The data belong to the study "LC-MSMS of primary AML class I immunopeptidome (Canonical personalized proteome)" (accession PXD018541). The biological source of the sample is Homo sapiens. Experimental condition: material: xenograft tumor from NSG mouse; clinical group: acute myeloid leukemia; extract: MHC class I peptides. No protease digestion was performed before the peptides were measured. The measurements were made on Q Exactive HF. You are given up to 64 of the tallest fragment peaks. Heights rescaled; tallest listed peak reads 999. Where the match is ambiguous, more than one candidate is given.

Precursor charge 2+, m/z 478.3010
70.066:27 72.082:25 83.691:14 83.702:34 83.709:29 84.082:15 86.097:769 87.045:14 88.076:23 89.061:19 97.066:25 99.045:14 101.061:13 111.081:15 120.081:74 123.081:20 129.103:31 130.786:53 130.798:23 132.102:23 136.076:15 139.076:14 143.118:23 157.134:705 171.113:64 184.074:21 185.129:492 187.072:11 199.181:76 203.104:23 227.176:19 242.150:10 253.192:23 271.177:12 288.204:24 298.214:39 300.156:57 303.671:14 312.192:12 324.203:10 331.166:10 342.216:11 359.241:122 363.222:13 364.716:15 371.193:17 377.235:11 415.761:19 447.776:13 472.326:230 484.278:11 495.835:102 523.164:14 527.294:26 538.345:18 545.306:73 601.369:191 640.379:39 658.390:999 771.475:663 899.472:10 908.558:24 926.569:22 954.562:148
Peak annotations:
- 132.102: y1
- 288.204: y2
- 359.241: y3
- 472.326: y4
- 601.369: y5
- 658.390: y6
- 771.475: y7
- 185.129: b2
- 298.214: b3
- 484.278: b5
- 271.177: y2-NH3
- 342.216: y3-NH3
- 640.379: y6-H2O
- 377.235: y7-H2O++
- 157.134: a2
- 143.118: LG-CO internal
- 171.113: LG internal
- 187.072: GE internal
- 199.181: LL-CO internal
- 227.176: LL internal
- 300.156: LGE internal
- 371.193: GELA internal
- 86.097: imm L/I
Best hit: ALLGELARL
Confidence: 99%
Mods: none
Theoretical neutral mass: 954.5862 Da
Mass error: +1.3 ppm
Bond coverage: 7 of 8
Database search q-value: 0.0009
Observed mass: 954.587 Da